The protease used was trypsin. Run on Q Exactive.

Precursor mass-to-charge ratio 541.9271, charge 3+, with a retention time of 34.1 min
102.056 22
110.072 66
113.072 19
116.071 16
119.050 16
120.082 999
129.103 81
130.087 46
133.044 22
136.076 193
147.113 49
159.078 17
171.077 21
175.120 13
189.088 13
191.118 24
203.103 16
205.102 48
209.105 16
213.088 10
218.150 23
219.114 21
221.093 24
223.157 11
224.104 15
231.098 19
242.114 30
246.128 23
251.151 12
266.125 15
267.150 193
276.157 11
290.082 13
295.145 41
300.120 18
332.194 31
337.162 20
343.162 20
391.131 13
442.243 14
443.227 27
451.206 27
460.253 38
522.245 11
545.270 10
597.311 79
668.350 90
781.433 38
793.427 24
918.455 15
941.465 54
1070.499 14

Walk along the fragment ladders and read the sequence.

Taking the precursor at m/z 541.9271 with its charge of 3+, we get a neutral mass of 1622.759 Da.

With water plus a proton (19.018) as the starting point, the y ladder from the C-terminus reads:
y1 147.113: +128.095 = K
y2 218.150: +71.037 = A
y3 332.194: +114.044 = N
y4 460.253: +128.059 = Q
y5 597.311: +137.058 = H
y6 668.350: +71.039 = A
y7 781.433: +113.083 = L/I
y8 941.465: +160.032 = C(+57.02)
y9 1070.499: +129.034 = E
Subtracting the last y ion from MH+: 553.27 = residues left unassigned

Sequence with mass gaps: (553.27 Da)EC(cam)LAHQNAK. Read L as L or I.

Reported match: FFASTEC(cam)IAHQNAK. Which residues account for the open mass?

Gap 553.27 -> FFAST (553.254)
Whole peptide: calculated 1622.751 Da, measured 1622.759.

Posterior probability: 99%
Identified fragments: y1 (147.113) | y2 (218.150) | y3 (332.194) | y4 (460.253) | y5 (597.311) | y6 (668.350) | y7 (781.433) | y8 (941.465) | y9 (1070.499) | b2 (295.145) | y1-H2O (129.103) | y1-NH3 (130.087) | y4-H2O (442.243) | y4-NH3 (443.227) | a2 (267.150) | int(AS) (159.078) | int(ST-H2O) (171.077) | int(ST) (189.088) | int(FA-CO) (191.118) | int(TE-CO) (203.103) | int(AH) (209.105) | int(TE-H2O) (213.088) | int(FA) (219.114) | int(TE) (231.098) | int(HQ) (266.125) | int(EC(cam)) (290.082) | int(AHQ) (337.162) | int(TEC(cam)) (391.131) | int(AHQN) (451.206) | imm E (102.056) | imm H (110.072) | imm F (120.082) | imm C(cam) (133.044)